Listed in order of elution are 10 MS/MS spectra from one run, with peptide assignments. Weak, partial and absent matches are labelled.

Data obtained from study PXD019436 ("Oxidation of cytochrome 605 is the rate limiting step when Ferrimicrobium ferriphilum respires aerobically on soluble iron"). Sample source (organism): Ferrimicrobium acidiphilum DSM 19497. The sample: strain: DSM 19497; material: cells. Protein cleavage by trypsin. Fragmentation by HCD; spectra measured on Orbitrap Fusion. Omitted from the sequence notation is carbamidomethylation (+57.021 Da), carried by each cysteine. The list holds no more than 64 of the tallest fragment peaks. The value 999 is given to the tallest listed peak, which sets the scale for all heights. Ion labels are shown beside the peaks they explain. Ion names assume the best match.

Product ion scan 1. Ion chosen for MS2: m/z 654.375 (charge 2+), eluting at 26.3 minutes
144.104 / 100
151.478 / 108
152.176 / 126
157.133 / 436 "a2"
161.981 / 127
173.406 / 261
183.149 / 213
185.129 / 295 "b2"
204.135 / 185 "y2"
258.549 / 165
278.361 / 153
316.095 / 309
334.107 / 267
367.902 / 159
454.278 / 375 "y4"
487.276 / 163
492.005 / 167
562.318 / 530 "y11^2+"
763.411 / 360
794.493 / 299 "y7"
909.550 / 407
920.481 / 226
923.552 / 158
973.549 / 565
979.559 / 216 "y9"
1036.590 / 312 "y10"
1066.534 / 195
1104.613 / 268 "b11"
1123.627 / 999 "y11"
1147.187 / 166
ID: ALSGGQNLIHLGK [very strong]
Theoretical neutral mass: 1306.7357 Da | Cleavages seen: 6 of 12 | Precursor neutral mass: 1306.735 Da | Stretches of unproven order: A1-L2, G5-Q6, N7-I9, H10-L11, G12-K13

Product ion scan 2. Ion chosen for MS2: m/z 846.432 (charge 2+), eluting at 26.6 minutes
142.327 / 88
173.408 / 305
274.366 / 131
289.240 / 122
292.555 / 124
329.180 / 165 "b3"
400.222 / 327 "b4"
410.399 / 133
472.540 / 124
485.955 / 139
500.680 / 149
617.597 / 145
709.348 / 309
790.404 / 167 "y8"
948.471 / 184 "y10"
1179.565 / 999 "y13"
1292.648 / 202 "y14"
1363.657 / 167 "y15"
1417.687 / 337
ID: SLQAIGSSGTGASAESLR [strong]
Theoretical neutral mass: 1690.8486 Da | Cleavages seen: 5 of 17 | Precursor neutral mass: 1690.849 Da | Stretches of unproven order: S1-Q3, G6-S8, G9-T10, G11-R18

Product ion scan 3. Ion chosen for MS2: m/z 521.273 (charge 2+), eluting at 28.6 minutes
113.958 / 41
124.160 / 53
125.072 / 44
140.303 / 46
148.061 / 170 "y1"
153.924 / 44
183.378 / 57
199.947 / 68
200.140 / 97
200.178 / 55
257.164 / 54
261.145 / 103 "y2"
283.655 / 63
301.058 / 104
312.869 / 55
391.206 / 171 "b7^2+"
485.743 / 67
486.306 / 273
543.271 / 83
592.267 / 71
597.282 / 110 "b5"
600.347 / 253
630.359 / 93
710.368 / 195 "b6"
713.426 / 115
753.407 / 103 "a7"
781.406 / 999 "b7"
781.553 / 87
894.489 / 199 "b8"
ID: PMRPDLAIE [very strong]
Theoretical neutral mass: 1040.5325 Da | Cleavages seen: 4 of 8 | Precursor neutral mass: 1040.531 Da | Stretches of unproven order: P1-D5

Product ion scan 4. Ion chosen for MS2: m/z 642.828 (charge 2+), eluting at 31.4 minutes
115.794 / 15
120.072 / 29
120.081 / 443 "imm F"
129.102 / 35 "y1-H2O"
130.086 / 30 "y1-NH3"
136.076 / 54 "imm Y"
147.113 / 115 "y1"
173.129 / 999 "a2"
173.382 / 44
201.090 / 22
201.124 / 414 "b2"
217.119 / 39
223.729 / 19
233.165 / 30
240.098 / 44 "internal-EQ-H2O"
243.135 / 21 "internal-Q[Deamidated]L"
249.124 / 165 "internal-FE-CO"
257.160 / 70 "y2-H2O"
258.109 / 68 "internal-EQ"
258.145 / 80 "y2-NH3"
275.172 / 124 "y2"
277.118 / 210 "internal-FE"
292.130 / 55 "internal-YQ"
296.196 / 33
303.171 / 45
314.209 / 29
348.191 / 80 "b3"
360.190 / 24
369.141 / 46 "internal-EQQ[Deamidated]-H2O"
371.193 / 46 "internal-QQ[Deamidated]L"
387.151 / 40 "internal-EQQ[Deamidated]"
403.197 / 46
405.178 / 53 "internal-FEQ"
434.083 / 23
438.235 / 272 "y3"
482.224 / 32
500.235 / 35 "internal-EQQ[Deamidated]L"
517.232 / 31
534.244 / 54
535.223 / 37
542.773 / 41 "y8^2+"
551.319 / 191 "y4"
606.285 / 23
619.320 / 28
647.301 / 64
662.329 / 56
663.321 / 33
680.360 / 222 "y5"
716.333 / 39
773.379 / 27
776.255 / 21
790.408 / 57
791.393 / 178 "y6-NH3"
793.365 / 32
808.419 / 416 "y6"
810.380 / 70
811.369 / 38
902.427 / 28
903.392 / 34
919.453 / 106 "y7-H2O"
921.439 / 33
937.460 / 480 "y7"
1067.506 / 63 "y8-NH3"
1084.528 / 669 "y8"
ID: SLFEQQ[Deamidated]LYQK [very strong]
Theoretical neutral mass: 1283.6398 Da | Cleavages seen: 8 of 9 | Precursor neutral mass: 1283.641 Da | Stretches of unproven order: S1-L2

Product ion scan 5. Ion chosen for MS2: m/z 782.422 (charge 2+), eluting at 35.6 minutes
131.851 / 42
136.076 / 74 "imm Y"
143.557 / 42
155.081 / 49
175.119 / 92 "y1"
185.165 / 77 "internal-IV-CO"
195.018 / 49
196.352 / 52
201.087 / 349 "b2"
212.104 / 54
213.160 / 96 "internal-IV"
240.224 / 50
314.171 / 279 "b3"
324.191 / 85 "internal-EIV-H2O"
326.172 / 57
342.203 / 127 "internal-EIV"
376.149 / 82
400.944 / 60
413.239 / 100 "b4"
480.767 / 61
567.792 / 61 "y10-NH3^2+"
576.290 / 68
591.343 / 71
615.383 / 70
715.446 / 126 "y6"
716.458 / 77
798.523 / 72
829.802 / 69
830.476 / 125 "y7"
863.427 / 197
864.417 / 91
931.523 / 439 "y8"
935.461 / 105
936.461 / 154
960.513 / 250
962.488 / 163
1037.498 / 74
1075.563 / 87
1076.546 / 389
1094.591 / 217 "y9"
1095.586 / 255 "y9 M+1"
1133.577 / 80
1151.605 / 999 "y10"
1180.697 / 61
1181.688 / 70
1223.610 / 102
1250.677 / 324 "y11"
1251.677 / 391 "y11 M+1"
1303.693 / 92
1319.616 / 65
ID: AEIVGYTN[Deamidated]NLSLIR [very strong]
Theoretical neutral mass: 1562.8304 Da | Cleavages seen: 8 of 13 | Precursor neutral mass: 1562.829 Da | Stretches of unproven order: A1-E2, N9-I13

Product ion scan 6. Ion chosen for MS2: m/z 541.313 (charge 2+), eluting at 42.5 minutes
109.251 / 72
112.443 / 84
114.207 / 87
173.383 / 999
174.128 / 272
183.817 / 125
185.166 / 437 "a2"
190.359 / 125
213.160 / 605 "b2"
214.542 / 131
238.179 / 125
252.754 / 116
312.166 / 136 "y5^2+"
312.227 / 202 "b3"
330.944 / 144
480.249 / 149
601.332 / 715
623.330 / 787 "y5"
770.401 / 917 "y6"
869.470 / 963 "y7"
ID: VLVFPGFFR [moderate]
Precursor neutral mass: 1080.611 Da

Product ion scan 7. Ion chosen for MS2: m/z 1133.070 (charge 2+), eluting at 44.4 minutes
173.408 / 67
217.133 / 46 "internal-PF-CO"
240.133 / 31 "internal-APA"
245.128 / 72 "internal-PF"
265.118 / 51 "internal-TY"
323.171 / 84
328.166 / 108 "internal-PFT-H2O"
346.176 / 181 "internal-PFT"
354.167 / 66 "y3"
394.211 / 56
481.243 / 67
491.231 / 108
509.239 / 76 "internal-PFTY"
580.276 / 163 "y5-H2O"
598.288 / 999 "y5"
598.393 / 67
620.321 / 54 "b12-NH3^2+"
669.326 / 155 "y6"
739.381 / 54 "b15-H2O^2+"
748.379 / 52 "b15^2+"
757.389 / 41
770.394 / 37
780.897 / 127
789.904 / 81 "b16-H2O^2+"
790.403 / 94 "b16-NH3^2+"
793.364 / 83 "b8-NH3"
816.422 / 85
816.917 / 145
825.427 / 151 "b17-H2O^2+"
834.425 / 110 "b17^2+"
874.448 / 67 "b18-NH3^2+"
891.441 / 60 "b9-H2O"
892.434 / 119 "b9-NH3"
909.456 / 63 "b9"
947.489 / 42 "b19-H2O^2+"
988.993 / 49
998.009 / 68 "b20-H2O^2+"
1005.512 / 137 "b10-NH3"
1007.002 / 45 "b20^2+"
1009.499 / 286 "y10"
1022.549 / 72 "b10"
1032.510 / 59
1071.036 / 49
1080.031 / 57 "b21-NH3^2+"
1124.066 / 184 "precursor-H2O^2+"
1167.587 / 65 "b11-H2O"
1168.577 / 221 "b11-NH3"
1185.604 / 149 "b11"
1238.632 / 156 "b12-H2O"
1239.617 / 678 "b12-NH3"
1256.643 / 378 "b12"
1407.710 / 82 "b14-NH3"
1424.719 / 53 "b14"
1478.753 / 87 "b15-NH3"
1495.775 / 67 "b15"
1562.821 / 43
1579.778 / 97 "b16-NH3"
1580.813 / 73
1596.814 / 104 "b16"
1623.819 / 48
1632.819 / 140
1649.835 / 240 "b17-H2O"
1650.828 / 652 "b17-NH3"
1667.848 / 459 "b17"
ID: QPGGYVAHVLYAPAATAPFTYA [strong]
Theoretical neutral mass: 2264.1266 Da | Cleavages seen: 10 of 21 | Precursor neutral mass: 2264.125 Da | Stretches of unproven order: Q1-V9, P13-A14, P18-F19, Y21-A22

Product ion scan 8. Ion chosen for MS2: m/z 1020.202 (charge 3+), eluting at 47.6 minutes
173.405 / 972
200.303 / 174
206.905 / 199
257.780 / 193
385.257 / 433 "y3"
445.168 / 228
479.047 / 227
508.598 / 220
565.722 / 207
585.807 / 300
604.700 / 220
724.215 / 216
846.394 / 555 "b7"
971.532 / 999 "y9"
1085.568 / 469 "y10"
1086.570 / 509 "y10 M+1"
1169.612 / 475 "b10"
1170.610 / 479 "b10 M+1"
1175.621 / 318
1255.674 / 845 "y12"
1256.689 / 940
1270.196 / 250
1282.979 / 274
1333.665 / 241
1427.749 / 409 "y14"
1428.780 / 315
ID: HNFATFQPLLYQVATAGLNPGDVAFPIR isolated at M+1 [strong]
Theoretical neutral mass: 3056.5872 Da | Cleavages seen: 7 of 27 | Precursor neutral mass: 3057.584 Da (M+1 peak) | Stretches of unproven order: H1-Q7, P8-L10, Y11-A14, T15-A16, G17-L18, P20-F25, P26-R28

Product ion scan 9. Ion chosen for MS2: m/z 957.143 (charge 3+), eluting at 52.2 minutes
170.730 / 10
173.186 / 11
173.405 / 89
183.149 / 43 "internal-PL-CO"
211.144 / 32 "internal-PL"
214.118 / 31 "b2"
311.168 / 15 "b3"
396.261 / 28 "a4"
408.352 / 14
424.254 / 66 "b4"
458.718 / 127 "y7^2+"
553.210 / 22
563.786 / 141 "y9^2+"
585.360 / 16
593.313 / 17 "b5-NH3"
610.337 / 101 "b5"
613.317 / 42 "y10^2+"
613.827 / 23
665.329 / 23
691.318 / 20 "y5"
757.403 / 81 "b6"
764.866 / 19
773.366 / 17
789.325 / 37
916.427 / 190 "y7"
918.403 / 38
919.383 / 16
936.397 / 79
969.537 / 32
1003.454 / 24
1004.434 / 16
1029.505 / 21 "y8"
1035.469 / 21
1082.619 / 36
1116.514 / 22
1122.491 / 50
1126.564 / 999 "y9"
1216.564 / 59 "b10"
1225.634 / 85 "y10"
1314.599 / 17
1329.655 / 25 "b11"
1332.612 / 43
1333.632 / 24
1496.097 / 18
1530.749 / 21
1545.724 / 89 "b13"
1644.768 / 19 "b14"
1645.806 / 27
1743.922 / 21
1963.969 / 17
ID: VNPLWFTDNELTDVVPLPQQSWDR [very strong]
Theoretical neutral mass: 2868.4083 Da | Cleavages seen: 13 of 23 | Precursor neutral mass: 2868.407 Da | Stretches of unproven order: V1-N2, T7-E10, T12-D13, P18-Q19, Q20-R24

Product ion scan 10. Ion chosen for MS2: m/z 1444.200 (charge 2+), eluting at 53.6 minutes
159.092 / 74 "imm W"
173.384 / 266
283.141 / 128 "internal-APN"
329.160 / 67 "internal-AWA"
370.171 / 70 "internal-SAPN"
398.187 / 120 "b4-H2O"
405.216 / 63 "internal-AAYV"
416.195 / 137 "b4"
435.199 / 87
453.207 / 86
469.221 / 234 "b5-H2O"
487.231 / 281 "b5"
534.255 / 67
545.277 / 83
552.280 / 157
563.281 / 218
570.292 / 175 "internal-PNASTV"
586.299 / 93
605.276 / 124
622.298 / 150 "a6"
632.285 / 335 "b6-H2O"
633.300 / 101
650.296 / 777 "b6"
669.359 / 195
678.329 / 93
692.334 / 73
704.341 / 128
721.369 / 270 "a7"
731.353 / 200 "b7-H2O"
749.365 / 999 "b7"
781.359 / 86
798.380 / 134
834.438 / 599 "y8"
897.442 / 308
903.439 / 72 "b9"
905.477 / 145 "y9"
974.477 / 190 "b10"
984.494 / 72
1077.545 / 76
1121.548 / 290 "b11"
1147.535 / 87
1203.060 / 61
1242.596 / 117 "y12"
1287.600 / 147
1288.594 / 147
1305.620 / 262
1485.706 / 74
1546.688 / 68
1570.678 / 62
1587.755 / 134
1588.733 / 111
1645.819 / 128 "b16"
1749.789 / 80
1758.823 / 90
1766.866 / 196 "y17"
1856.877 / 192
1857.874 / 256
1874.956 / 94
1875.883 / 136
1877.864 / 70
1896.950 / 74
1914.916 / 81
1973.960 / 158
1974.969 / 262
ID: SAWAAYVPGAFPDNVVSYSAPNASTVVF [strong]
Theoretical neutral mass: 2886.3865 Da | Cleavages seen: 10 of 27 | Precursor neutral mass: 2886.385 Da | Stretches of unproven order: S1-A4, P8-G9, P12-V16, S17-S19, P21-F28